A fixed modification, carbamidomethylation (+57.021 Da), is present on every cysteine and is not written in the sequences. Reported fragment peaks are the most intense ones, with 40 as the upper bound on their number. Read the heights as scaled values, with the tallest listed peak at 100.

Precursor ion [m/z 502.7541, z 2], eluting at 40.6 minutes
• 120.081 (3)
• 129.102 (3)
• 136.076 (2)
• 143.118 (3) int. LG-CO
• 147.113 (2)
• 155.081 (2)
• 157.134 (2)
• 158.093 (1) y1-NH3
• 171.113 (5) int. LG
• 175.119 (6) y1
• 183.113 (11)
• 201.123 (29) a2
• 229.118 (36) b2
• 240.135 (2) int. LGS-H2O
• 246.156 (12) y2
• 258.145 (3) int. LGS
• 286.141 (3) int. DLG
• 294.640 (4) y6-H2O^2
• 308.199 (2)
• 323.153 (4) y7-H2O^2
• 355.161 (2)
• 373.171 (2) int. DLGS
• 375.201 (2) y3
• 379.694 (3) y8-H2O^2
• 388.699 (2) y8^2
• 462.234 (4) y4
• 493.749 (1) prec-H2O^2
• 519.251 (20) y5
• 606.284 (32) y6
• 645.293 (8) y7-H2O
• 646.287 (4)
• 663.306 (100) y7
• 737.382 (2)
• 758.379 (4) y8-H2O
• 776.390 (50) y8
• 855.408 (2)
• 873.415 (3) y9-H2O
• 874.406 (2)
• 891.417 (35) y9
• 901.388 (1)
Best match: LDLGSGSEAR
Confidence: 99%
Modified residues: none; Elemental formula: C40H69N13O17; Calculated monoisotopic mass: 1003.4934 Da; Bond coverage: 9 of 9; Measured neutral mass: 1003.494 Da

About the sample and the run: The study's record names Ramazzottius varieornatus and Hypsibius exemplaris. Sample details: material: storage cells; treatment: starved 48 h. Enzyme: trypsin. Instrument: Orbitrap Exploris 480, HCD.